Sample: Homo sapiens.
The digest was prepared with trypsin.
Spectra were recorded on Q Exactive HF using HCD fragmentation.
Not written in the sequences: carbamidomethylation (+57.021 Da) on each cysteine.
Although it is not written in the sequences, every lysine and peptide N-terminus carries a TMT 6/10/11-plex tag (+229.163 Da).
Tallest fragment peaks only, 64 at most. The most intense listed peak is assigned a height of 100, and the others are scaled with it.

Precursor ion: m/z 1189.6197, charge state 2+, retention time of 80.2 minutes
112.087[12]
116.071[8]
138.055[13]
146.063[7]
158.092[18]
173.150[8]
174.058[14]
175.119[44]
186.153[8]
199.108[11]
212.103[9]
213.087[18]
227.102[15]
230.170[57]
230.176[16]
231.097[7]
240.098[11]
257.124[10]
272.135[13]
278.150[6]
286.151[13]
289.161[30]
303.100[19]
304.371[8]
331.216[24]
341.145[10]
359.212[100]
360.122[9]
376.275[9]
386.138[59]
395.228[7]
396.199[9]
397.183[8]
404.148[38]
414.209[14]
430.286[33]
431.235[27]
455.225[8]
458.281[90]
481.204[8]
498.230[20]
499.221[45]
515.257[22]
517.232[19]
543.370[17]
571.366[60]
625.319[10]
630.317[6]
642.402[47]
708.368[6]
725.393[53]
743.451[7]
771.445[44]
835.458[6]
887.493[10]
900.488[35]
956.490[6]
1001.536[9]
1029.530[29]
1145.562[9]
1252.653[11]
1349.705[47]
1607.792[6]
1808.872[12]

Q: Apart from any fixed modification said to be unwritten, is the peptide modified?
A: No modification to report.

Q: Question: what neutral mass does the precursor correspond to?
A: 2377.225 Da, from (m/z − 1.00728) × 2.

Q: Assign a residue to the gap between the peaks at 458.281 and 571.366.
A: The two peaks differ by 113.085; this matches leucine or isoleucine (L/I), residue mass 113.084.

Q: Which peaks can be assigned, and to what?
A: 175.119 [y1], 289.161 [y2], 515.257 [y4], 725.393 [y6], 1252.653 [y11], 1349.705 [y12], 1607.792 [y14], 359.212 [b1], 458.281 [b2], 571.366 [b3], 642.402 [b4], 771.445 [b5], 900.488 [b6], 1029.530 [b7], 158.092 [y1-NH3], 272.135 [y2-NH3], 498.230 [y4-NH3], 708.368 [y6-NH3], 331.216 [a1], 430.286 [a2], 543.370 [a3], 743.451 [a5], 1001.536 [a7], 199.108 [int. PT], 213.087 [int. TE-H2O], 227.102 [int. EP], 231.097 [int. TE], 341.145 [int. PEN], 395.228 [int. PPTV], 625.319 [int. PPTVTE], 112.087 [immonium R-NH3], 230.170 [tag ion]

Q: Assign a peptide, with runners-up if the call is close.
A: EVIAEEEPPTVTEPLPENR 99%

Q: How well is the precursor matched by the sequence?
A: The calculated m/z comes out at 1189.6181, for an error of +1.4 ppm.